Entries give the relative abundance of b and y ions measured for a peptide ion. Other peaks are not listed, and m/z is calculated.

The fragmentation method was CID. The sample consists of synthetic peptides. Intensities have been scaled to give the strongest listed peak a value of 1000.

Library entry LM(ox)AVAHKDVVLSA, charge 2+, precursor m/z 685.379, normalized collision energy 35
261.127 48 <b2>
290.171 39 <y3>
320.168 1 <b6 2+>
332.164 72 <b3>
366.219 8 <y7 2+>
384.215 8 <b7 2+>
389.239 18 <y4>
431.232 56 <b4>
434.748 9 <y8 2+>
441.729 14 <b8 2+>
470.267 15 <y9 2+>
488.308 62 <y5>
491.263 73 <b9 2+>
502.269 40 <b5>
540.797 228 <b10 2+>
555.319 61 <y11 2+>
597.339 1000 <b11 2+>
603.335 18 <y6>
628.837 43 <y12 2+>
639.328 87 <b6>
640.855 492 <b12 2+>
731.430 58 <y7>
767.423 28 <b7>
868.489 105 <y8>
882.450 38 <b8>
939.526 121 <y9>
981.519 122 <b9>
1038.594 36 <y10>
1080.587 231 <b10>
1109.631 68 <y11>
1193.671 41 <b11>
1256.667 1 <y12>
1280.703 1 <b12>

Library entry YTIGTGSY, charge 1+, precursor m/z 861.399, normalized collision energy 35
265.118 9 <b2>
269.113 30 <y2>
326.135 41 <y3>
378.202 15 <b3>
427.182 129 <y4>
435.224 40 <b4>
484.204 481 <y5>
536.271 165 <b5>
593.293 127 <b6>
597.288 1000 <y6>
680.325 240 <b7>
698.336 77 <y7>

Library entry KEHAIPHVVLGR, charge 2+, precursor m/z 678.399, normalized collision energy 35
232.140 6 <y2>
258.145 24 <b2>
340.714 3 <y6 2+>
345.224 18 <y3>
389.240 7 <y7 2+>
395.204 36 <b3>
407.222 4 <b7 2+>
444.293 35 <y4>
456.756 2 <b8 2+>
466.241 50 <b4>
481.301 7 <y9 2+>
506.290 7 <b9 2+>
543.361 27 <y5>
549.830 208 <y10 2+>
579.325 416 <b5>
591.343 7 <b11 2+>
614.352 158 <y11 2+>
680.420 1 <y6>
777.473 1000 <y7>
813.437 7 <b7>
890.557 159 <y8>
912.505 25 <b8>
961.594 121 <y9>
1011.573 17 <b9>
1098.653 39 <y10>
1124.657 12 <b10>
1181.679 9 <b11>
1227.696 9 <y11>

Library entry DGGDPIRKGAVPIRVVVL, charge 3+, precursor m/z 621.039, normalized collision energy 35
173.056 1 <b2>
230.077 53 <b3>
231.170 34 <y2>
293.208 2 <y5 2+>
330.239 3 <y3>
345.104 186 <b4>
356.175 31 <b7 2+>
398.276 110 <y7 2+>
420.222 11 <b8 2+>
429.307 2 <y4>
442.157 18 <b5>
447.810 25 <y8 2+>
448.733 30 <b9 2+>
483.329 4 <y9 2+>
484.251 54 <b10 2+>
533.786 166 <b11 2+>
555.241 118 <b6>
575.887 27 <y11 2+>
585.408 38 <y5>
638.854 11 <b13 2+>
653.938 16 <y12 2+>
698.492 32 <y6>
710.480 25 <y13 2+>
711.342 60 <b7>
716.905 12 <b14 2+>
759.006 507 <y14 2+>
766.439 36 <b15 2+>
795.545 1000 <y7>
815.973 349 <b16 2+>
816.520 349 <y15 2+>
839.437 54 <b8>
845.030 58 <y16 2+>
865.507 488 <b17 2+>
873.541 10 <y17 2+>
894.614 60 <y8>
896.458 14 <b9>
965.651 22 <y9>
967.496 21 <b10>
1022.672 35 <y10>
1066.564 86 <b11>
1150.767 3 <y11>
1163.617 1 <b12>
1276.701 1 <b13>

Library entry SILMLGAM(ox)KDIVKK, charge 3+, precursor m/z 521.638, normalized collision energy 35
147.113 1 <y1>
201.123 56 <b2>
244.184 4 <y4 2+>
275.208 1 <y2>
301.697 1 <y5 2+>
314.207 19 <b3>
365.745 2 <y6 2+>
374.276 5 <y3>
439.262 3 <y7 2+>
445.248 6 <b4>
474.781 8 <y8 2+>
481.264 1 <b9 2+>
487.360 6 <y4>
503.292 61 <y9 2+>
538.778 4 <b10 2+>
558.332 4 <b5>
559.834 76 <y10 2+>
595.320 1 <b11 2+>
602.387 3 <y5>
615.353 2 <b6>
625.354 104 <y11 2+>
681.896 1000 <y12 2+>
686.391 1 <b7>
708.901 1 <b13 2+>
730.482 1 <y6>
738.438 4 <y13 2+>
833.426 1 <b8>
877.518 2 <y7>
948.555 1 <y8>
961.521 1 <b9>
1076.548 2 <b10>
1118.660 1 <y10>
1189.632 1 <b11>
1288.700 1 <b12>

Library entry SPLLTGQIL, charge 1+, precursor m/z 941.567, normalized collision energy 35
298.176 16 <b3>
373.245 4 <y3>
411.260 42 <b4>
430.266 2 <y4>
512.308 91 <b5>
531.314 62 <y5>
569.329 32 <b6>
644.398 83 <y6>
697.388 359 <b7>
757.482 39 <y7>
810.472 1000 <b8>
854.535 8 <y8>